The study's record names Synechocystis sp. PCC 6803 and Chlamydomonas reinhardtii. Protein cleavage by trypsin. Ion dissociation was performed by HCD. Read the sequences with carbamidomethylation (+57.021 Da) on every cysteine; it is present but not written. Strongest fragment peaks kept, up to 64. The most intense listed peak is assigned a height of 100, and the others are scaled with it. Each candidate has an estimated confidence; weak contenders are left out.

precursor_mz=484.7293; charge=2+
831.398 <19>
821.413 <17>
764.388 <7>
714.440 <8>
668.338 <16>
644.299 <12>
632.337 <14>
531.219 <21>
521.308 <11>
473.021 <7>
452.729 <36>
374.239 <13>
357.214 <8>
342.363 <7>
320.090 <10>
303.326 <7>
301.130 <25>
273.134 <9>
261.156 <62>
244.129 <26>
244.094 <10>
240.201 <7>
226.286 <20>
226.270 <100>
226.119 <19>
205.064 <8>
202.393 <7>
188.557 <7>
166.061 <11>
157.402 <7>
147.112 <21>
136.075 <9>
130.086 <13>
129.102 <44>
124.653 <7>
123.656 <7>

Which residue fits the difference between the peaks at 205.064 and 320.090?
The difference is 115.026, which corresponds to aspartate (D), residue mass 115.027.

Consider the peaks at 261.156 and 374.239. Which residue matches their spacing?
It works out to 113.083, which fits leucine or isoleucine (L/I) (residue mass 113.084).

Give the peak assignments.
129.102 [y1-H2O] | 130.086 [y1-NH3] | 147.112 [y1] | 205.064 [b2] | 244.129 [y2-NH3] | 261.156 [y2] | 320.090 [b3] | 357.214 [y3-NH3] | 374.239 [y3] | 452.729 [precursor-CH4SO^2] | 521.308 [y4] | 531.219 [b5-CH4SO] | 632.337 [y5-NH3] | 644.299 [b6-CH4SO] | 764.388 [y6] | 821.413 [y7]

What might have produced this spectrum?
M[+15.9949]GDQFINK
Est. probability: 0.99
Also possible: -

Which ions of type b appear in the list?
b2 and b3.

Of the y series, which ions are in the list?
y1, y2, y3, y4, y6 and y7.

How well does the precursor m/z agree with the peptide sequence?
Error in ppm: +0.8 (calculated m/z 484.7289).

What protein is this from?
Peptidase M24 domain-containing protein (CHLRE_13g604650v5, A8JAW4, Chlamydomonas reinhardtii), residues 53 to 60.